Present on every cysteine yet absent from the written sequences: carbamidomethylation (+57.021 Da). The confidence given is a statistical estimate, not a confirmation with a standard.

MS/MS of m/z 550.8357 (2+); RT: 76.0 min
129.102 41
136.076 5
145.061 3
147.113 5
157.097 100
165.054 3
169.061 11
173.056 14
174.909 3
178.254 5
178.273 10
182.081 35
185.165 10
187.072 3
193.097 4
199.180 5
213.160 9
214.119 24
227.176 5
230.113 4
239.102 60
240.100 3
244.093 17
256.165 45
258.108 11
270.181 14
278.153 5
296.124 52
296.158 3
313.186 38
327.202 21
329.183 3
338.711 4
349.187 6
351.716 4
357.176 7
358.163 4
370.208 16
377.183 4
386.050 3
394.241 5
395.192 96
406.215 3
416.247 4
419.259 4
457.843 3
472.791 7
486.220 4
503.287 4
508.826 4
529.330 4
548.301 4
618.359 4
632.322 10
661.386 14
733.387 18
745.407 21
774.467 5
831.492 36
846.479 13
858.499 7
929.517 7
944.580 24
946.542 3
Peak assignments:
147.113 → y1 +K
419.259 → y4 +SGK
548.301 → y5 +E
661.386 → y6 +I
774.467 → y7 +L
831.492 → y8 +G
416.247 → y8(2+)
944.580 → y9 +L
472.791 → y9(2+)
157.097 → b1 +[Carbamyl]-I
270.181 → b2 +L
327.202 → b3 +G
129.102 → a1
Hits:
#1 [Carbamyl]-ILGLIESGKK	80%
#2 other	20%

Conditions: The material is from Mus musculus. The sample: material: liver; time: adult; extract: 80S ribosome (monosome) proteins. The digestion used trypsin. The spectra come from Orbitrap Fusion Lumos, and fragmentation was by HCD.